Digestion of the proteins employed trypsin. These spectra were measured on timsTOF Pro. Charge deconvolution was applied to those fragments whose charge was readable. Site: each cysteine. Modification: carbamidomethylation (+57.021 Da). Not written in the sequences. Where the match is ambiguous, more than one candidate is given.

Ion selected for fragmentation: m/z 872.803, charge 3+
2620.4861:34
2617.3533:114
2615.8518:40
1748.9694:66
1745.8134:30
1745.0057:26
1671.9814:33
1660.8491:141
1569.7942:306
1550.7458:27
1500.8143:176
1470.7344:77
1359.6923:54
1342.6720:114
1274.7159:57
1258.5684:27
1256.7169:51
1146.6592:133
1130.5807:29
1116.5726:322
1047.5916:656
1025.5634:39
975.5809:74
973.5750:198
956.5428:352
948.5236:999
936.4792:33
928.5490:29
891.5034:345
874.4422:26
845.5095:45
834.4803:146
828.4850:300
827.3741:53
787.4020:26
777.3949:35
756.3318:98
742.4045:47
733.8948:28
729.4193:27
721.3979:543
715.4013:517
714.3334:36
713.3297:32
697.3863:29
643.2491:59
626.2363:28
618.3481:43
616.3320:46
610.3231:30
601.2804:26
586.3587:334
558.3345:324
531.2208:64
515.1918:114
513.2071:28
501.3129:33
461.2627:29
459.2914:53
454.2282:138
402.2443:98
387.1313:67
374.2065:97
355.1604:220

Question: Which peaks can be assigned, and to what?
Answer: 402.2443: y3, 501.3129: y4, 558.3345: y5, 721.3979: y6, 834.4803: y7, 891.5034: y8, 948.5236: y9, 1047.5916: y10, 1146.6592: y11, 1274.7159: y12, 1500.8143: y14, 1660.8491: y15, 374.2065: b3, 586.3587: b5, 715.4013: b6, 828.4850: b7, 956.5428: b8, 1116.5726: b9, 1342.6720: b11, 1470.7344: b12, 1569.7942: b13, 697.3863: b6-H2O, 928.5490: a8, 355.1604: int PEQ, 387.1313: int CPE, 454.2282: int PEQV, 515.1918: int QCPE, 531.2208: int EIQC

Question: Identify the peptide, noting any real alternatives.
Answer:
1. PIYLVEIQCPEQVVGGIYGVLNR (prob. 99%)